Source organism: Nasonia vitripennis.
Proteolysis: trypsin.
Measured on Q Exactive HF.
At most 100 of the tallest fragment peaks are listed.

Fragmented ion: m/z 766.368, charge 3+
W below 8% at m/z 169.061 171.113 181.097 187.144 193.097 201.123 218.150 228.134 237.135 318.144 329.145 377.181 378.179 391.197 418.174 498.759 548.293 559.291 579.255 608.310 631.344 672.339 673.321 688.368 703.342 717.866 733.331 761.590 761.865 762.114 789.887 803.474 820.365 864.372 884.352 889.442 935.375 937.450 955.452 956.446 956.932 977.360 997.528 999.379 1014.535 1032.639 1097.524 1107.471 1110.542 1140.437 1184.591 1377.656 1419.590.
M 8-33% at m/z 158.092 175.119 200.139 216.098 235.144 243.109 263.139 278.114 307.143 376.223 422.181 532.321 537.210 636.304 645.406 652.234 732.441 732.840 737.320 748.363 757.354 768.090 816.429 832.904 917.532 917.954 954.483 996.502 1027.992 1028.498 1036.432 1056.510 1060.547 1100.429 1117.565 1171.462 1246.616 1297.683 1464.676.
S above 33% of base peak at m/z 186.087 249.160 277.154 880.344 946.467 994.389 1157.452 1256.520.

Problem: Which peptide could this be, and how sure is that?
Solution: NAGYGGLSLSMEGPSKAEIQC(+57.02)K 99%

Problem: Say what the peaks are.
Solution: {"b2": 186.087, "y18^2+": 946.467, "a2": 158.092, "b3": 243.109, "y20^2+": 1056.510, "y10": 1117.565, "y15^2+": 832.904, "y2": 307.143, "y13": 1464.676, "y19^2+ isotope": 1028.498, "int GYG": 278.114, "y6": 748.363, "y13^2+": 732.840, "y17^2+": 917.954, "y9": 1060.547, "y19^2+": 1027.992, "y11": 1246.616, "b2-NH3": 169.061, "int GGL": 228.134, "y16^2+": 889.442, "y4": 548.293, "int YGGL": 391.197, "y18-H2O^2+": 937.450, "y10^2+": 559.291, "y3-NH3": 418.174, "y12": 1377.656}